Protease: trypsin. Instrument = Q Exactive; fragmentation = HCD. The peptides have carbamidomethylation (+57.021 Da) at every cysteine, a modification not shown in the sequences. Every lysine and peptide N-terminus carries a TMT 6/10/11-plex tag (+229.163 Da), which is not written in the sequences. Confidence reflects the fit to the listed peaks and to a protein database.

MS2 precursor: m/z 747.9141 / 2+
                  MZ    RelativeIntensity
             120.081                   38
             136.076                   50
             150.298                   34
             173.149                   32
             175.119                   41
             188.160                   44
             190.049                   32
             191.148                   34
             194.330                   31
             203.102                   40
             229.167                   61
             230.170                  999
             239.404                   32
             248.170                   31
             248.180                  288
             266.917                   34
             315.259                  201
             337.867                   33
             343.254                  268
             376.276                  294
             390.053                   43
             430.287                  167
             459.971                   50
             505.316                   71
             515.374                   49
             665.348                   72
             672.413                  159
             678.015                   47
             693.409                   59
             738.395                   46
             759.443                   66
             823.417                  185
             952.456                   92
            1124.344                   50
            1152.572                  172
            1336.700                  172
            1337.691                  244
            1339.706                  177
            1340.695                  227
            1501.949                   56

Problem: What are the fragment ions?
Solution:
230.170: tag ion
376.276: y1
343.254: b1
315.259: a1
823.417: y5
1152.572: y8
430.287: b2
672.413: b4
952.456: y6
665.348: y3
505.316: y2
759.443: b5
515.374: a3

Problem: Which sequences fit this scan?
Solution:
#1 ISIESACEK, probability 99%

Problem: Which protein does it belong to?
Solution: Mediator of RNA polymerase II transcription subunit 17 (MED17, Q9NVC6), residues 9 to 17.

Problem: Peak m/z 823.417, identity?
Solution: For m/z 823.417, the assignment is y5: the last 5 residues (SACEK), charge 1+.

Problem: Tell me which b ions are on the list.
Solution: b1, b2, b4 and b5.

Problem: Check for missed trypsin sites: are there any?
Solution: None were missed.